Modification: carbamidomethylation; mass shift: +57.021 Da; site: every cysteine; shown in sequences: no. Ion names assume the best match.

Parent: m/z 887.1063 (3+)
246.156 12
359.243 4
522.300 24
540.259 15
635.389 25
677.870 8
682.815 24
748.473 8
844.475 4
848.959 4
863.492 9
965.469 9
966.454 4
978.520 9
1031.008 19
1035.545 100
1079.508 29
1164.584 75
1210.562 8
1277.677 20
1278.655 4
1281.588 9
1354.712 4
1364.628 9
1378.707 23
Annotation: {"246.156": "y2", "359.243": "y3", "522.300": "y4", "635.389": "y5", "748.473": "y6", "863.492": "y7", "978.520": "y8", "1035.545": "y9", "1164.584": "y10", "1277.677": "y11", "1378.707": "y12", "965.469": "b9", "1079.508": "b10", "540.259": "b10++", "1210.562": "b11", "1281.588": "b12", "1364.628": "b13-H2O", "682.815": "b13-H2O++"}
Best candidate: ISDQLHEAANMATLEGDDILYIAR
Match probability: 0.99
Formula: C114H183N31O40S | Share of listed intensity explained: 90% | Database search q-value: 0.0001 | Residues whose order the peaks leave open: I1-A9, A23-R24

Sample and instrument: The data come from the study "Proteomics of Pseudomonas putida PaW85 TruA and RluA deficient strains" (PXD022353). The sample was taken from Pseudomonas putida KT2440. The sample: strain: PaW85 (KT2440 isogenic); material: whole cells; genotype: truA deletion; medium: M9 glucose + casamino acids; time: mid-log phase. Proteolysis: trypsin. Analysis was carried out on LTQ Orbitrap XL.